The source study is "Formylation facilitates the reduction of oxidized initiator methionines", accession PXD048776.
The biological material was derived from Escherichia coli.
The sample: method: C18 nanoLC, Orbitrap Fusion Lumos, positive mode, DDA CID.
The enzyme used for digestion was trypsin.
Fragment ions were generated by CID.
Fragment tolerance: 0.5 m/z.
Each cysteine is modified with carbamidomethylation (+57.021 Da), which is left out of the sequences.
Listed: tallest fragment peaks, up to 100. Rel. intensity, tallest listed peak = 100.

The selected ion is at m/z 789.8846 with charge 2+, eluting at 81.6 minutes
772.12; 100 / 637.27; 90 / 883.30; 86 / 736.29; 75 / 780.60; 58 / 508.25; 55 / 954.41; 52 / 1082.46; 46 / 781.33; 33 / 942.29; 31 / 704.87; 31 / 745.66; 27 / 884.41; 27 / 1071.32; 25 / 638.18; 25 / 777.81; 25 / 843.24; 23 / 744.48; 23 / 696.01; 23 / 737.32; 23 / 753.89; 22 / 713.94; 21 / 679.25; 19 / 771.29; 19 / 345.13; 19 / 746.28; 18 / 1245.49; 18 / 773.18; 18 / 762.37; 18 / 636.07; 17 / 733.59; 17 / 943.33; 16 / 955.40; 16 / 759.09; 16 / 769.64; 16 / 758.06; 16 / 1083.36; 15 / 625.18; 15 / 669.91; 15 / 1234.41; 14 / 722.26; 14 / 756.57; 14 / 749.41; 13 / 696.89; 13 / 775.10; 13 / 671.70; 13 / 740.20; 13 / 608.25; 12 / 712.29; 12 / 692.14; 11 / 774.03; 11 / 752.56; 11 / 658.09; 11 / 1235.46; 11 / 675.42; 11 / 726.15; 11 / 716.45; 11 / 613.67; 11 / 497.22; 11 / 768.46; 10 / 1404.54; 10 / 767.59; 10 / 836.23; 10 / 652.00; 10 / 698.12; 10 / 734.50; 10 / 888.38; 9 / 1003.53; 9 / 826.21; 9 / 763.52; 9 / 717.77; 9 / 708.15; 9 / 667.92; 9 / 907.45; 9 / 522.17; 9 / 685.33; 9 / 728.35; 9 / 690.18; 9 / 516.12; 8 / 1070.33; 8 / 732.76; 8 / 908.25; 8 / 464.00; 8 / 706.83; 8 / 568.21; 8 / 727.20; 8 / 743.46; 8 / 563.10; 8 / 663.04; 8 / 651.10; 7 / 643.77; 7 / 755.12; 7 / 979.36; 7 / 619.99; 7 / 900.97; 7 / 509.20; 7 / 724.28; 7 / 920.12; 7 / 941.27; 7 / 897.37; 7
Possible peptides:
1. LGYM[+31.9898]QAFVEYGIR - probable
Elemental formula: C72H107N17O21S; Theoretical neutral mass: 1577.7548 Da; Explained intensity: 45%; Bonds covered: 10 of 12; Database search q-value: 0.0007; Source protein: UTP--glucose-1-phosphate uridylyltransferase (galU, P0AEP5); Location: 270-282; Species: Escherichia coli; Observed mass: 1577.755 Da; Order taken from the database: L1-G2, G11-I12
Marked peaks: 637.27 (y5), 883.30 (y7), 736.29 (y6), 780.60 (precursor-H2O++), 508.25 (y4), 954.41 (y8), 1082.46 (y9), 942.29 (b8), 704.87 (y11++), 884.41 (y7 isotope), 1071.32 (b9), 638.18 (y5 isotope), 843.24 (b7), 737.32 (y6 isotope), 345.13 (y3), 1245.49 (y10), 943.33 (b8 isotope), 955.40 (y8 isotope), 1083.36 (y9 isotope), 625.18 (b5), 1234.41 (b10), 1235.46 (b10 isotope), 497.22 (b4), 1404.54 (b12), 826.21 (b7-NH3), 509.20 (y4 isotope), 724.28 (y12-H2O++)